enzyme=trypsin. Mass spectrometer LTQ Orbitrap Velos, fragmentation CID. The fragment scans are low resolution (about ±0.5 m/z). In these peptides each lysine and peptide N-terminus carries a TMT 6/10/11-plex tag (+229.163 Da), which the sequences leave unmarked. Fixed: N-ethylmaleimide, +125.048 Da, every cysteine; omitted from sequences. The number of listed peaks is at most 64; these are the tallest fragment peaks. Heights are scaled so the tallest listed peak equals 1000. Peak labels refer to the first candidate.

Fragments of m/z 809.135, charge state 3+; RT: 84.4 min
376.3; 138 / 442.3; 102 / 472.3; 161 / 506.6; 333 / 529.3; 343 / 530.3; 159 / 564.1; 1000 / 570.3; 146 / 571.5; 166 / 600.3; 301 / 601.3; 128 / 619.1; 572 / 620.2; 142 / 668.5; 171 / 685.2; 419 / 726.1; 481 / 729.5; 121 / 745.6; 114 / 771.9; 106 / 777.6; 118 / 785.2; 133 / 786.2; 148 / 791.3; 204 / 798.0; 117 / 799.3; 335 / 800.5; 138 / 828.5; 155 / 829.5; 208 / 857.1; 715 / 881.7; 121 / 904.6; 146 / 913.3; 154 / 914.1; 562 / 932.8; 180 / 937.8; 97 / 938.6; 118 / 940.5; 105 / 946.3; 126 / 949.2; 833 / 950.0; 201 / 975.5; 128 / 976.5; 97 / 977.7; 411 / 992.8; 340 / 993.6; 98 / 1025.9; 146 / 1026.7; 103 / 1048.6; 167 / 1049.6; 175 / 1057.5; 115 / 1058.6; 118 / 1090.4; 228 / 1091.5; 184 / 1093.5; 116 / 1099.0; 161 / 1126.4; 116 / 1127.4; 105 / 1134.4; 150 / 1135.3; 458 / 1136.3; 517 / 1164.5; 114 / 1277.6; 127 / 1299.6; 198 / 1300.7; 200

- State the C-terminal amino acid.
  K (lysine).

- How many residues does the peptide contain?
  The peptide is 14 residues long.

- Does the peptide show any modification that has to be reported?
  No, nothing to report.

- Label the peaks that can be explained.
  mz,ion
376.3,y1 +K
619.1,y3 +GW
829.5,y5 +PL
1057.5,y6 +C
529.3,y6++
1299.6,y8 +IE
992.8,y12++
442.3,b2 +VL
506.6,b5++ +PKD
564.1,b6++ +D
685.2,b8++ +IE
799.3,b9++ +C
932.8,b12++ +PLG
1025.9,b13++ +W
1300.7,y8 M+1

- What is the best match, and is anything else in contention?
  VLPKDDIECPLGWK
Estimated confidence: very strong

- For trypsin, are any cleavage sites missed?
  Missed cleavages: 1; C-terminal to K4.

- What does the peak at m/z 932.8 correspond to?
  That peak, m/z 932.8, is b12++: the first 12 residues (VLPKDDIECPLG), charge 2+.

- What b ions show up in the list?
  b2, b5, b6, b8, b9, b12 and b13.